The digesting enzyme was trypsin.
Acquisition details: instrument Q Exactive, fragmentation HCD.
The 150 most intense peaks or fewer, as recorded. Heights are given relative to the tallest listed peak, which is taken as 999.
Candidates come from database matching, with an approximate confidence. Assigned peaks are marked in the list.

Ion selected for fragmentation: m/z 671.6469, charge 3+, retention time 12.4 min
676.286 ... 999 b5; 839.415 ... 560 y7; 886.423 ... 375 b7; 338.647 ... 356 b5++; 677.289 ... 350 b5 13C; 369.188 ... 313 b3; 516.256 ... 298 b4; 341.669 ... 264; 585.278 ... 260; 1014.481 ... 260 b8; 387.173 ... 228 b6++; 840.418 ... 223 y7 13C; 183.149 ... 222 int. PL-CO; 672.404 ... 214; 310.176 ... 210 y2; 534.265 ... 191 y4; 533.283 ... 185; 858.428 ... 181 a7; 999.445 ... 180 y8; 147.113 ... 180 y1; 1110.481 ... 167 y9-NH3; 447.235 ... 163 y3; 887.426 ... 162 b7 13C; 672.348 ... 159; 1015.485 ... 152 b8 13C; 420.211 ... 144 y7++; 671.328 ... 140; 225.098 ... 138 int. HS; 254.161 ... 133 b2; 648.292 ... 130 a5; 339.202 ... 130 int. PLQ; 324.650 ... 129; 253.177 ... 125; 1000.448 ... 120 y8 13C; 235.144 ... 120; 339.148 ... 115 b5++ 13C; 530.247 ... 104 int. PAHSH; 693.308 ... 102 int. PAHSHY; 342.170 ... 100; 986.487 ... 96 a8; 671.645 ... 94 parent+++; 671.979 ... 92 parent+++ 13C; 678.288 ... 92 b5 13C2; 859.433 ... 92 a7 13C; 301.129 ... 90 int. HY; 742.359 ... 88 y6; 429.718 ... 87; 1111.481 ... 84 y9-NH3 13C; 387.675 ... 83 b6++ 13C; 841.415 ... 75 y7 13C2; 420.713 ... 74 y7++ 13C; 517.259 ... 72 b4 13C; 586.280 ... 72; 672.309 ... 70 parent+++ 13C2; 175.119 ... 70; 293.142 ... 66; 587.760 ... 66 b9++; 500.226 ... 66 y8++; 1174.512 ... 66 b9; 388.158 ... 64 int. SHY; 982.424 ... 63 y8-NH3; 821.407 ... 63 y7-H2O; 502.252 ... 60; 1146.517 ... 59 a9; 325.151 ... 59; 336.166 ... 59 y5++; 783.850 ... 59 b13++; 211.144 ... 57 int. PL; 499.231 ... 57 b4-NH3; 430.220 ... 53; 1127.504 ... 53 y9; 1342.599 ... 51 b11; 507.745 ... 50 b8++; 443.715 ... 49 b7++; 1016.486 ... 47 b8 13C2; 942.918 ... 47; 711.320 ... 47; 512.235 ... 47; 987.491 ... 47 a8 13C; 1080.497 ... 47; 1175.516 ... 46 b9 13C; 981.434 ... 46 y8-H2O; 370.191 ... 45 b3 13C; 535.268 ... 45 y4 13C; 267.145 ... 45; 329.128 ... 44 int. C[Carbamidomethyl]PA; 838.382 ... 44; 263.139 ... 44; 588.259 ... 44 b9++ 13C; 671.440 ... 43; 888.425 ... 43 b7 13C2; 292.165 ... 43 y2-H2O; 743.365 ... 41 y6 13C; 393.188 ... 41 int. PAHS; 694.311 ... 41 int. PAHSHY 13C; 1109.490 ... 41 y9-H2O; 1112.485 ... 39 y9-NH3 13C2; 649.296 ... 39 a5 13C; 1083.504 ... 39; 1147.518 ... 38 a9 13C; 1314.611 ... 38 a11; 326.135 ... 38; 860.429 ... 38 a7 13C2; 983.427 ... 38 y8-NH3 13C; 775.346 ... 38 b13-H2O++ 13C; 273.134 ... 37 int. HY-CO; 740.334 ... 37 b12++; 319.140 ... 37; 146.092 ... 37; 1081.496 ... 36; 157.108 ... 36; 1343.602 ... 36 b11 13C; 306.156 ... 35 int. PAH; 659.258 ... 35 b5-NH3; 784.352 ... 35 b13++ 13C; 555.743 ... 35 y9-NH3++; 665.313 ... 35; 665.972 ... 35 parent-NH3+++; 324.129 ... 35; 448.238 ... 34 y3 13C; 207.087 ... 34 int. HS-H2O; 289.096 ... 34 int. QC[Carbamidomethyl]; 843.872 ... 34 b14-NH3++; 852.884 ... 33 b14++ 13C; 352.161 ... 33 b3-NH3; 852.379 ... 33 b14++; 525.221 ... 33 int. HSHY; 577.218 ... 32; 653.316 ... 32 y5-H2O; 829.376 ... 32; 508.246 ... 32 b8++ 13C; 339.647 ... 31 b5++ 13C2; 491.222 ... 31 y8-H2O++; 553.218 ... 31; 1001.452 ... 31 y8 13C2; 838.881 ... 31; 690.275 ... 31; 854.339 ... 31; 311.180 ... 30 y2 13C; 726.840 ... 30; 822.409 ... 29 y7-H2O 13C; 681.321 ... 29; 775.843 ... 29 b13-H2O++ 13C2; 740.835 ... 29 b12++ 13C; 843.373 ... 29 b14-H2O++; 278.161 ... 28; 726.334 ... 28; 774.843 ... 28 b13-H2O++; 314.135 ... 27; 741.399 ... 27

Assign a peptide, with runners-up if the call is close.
{"RPDFC[Carbamidomethyl]PLQC[Carbamidomethyl]PAHSHYK": "confident"}

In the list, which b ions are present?
b2, b3, b4, b5, b6, b7, b8, b9, b11, b12, b13 and b14.